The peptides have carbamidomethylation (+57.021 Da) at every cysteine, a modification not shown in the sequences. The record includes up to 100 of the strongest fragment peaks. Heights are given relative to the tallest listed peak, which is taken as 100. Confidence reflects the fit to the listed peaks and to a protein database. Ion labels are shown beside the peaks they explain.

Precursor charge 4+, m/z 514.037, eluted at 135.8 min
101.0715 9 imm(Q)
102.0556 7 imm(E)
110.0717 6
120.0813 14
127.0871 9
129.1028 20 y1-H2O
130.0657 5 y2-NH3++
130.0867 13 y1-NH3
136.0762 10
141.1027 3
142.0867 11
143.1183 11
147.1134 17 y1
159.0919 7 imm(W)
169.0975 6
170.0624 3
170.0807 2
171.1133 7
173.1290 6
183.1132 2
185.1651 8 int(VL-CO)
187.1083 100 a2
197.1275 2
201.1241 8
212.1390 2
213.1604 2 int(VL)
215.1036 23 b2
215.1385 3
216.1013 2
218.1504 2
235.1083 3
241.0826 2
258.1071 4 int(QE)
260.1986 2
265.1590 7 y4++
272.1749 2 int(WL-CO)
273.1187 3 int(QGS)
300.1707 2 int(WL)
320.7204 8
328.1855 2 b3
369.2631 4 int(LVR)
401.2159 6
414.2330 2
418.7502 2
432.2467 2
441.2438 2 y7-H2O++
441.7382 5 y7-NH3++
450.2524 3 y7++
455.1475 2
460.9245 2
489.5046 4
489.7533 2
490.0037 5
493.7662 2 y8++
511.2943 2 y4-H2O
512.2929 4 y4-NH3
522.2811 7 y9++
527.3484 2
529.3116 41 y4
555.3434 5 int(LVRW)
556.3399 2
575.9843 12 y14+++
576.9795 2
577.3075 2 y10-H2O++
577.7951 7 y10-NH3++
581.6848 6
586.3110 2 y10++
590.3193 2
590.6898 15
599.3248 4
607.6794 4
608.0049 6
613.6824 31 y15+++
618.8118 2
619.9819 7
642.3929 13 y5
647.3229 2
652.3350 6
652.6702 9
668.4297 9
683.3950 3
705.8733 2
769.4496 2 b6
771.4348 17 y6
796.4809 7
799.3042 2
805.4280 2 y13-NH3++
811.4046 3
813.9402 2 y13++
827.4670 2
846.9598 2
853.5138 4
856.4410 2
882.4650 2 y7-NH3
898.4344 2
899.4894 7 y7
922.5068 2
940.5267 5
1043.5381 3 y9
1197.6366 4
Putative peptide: DVLVRWLQGSQELPREK
Confidence: secure
Modified residues: none | Chemical formula: C91H149N27O27 | Calculated mass: 2052.1116 Da | Bond coverage: 12 of 16 | Neutral mass: 2052.119 Da

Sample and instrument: Source organism: Homo sapiens. The sample: method: Q Exactive, LC-MS/MS. The peptides result from digestion with trypsin. Fragmentation: HCD.